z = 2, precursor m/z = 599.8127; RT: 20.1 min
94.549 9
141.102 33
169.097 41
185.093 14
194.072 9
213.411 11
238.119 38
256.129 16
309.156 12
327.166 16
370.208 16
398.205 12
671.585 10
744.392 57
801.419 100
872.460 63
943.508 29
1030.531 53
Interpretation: APSAAGPTTVGNR (0.90)
Formula: C49H83N17O18; Share of listed intensity explained: 93%; Bonds covered: 5 of 12; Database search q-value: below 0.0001; Source protein: ATP-binding protein (MLI01_01390, A0A4Y4B4Z1); Observed mass: 1197.611 Da
Interpreted peaks: 141.102 [a2], 169.097 [b2], 185.093 [internal PS], 238.119 [b3-H2O], 256.129 [b3], 309.156 [b4-H2O], 327.166 [b4], 370.208 [a5], 398.205 [b5], 744.392 [y7], 801.419 [y8], 872.460 [y9], 943.508 [y10], 1030.531 [y11]

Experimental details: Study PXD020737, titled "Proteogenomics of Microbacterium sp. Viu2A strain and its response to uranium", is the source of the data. The biological source of the sample is Microbacterium sp. Proteins separated briefly by SDS-PAGE, excised as polyacrylamide bands, trypsin-digested; peptides analysed by nanoLC-MS/MS on a Q Exactive HF with a 180-min gradient. Recorded for this sample: strain: Viu2A. Enzyme: trypsin. What were the spectra measured on? Q Exactive HF.